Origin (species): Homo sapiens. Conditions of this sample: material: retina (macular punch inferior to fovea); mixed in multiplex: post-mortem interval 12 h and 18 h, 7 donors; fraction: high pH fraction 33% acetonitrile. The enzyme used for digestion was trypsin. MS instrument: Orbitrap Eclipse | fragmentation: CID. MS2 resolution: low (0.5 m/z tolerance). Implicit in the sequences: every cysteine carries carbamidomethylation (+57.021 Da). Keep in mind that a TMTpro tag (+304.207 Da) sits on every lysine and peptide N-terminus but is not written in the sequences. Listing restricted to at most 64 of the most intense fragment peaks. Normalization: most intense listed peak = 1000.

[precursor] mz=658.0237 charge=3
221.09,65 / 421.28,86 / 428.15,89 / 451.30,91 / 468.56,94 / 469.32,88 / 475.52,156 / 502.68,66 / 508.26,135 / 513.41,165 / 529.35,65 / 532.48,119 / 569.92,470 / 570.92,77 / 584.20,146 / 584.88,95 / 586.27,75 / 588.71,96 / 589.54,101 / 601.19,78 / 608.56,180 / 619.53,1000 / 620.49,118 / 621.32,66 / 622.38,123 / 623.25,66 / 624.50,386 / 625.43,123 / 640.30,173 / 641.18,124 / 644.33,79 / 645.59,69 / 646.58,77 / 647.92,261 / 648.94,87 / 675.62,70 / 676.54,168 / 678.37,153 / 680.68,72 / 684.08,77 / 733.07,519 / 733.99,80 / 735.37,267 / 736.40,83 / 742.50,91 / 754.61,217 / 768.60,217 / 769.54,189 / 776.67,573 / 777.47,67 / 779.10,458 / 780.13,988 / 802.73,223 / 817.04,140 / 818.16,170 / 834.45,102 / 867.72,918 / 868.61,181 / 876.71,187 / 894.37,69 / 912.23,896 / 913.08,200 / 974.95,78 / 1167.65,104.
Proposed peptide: AAWYTAGIVGGLSTVAM, probability 0.90
Theoretical neutral mass: 1971.0460 Da
Error: +1.6 ppm
Matched intensity: 48%
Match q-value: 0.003
Protein match: Growth hormone-inducible transmembrane protein (GHITM, Q9H3K2)
Position in protein: 218-234
Organism: Homo sapiens
Observed mass: 1971.049 Da
Residues the ladder does not order: A1-I8, T14-V15
Peaks accounted for: 221.09 y2, 421.28 y4, 508.26 y5, 678.37 y7, 735.37 y8, 834.45 y9, 569.92 b8^2+, 619.53 b9^2+, 647.92 b10^2+, 676.54 b11^2+, 733.07 b12^2+, 776.67 b13^2+, 876.71 b15^2+, 912.23 b16^2+, 529.35 y12-H2O^2+, 818.16 b14-H2O^2+, 867.72 b15-H2O^2+, 736.40 y8 isotope